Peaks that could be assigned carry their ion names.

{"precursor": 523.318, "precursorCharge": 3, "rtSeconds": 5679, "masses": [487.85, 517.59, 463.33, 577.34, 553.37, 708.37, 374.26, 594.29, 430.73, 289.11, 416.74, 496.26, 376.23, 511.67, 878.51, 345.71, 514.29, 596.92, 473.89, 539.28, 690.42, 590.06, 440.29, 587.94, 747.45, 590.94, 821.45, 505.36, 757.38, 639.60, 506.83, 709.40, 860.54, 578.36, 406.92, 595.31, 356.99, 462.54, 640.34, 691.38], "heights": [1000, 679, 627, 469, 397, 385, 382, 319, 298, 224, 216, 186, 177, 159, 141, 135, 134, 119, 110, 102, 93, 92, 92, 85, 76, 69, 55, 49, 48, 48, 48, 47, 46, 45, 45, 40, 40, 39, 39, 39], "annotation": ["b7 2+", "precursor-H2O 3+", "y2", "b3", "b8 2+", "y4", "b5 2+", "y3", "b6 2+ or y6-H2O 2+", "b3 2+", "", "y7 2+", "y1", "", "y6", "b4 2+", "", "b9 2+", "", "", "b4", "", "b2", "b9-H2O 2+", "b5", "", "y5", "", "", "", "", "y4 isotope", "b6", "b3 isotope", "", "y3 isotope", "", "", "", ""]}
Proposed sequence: (tmt)-PLHIGLNMSK(tmt) (high)
Calculated mass: 1566.9322 Da
Bonds covered: 8 of 9
Protein's organism: Homo sapiens
Observed mass: 1566.932 Da
Order not shown by the fragments: P1-L2

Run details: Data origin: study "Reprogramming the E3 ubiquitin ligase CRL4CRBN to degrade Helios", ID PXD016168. The sample originates from Homo sapiens. Digestion of the proteins employed trypsin. The spectra come from Orbitrap Fusion Lumos, and fragmentation was by CID. Fragment m/z values are accurate only to about 0.5.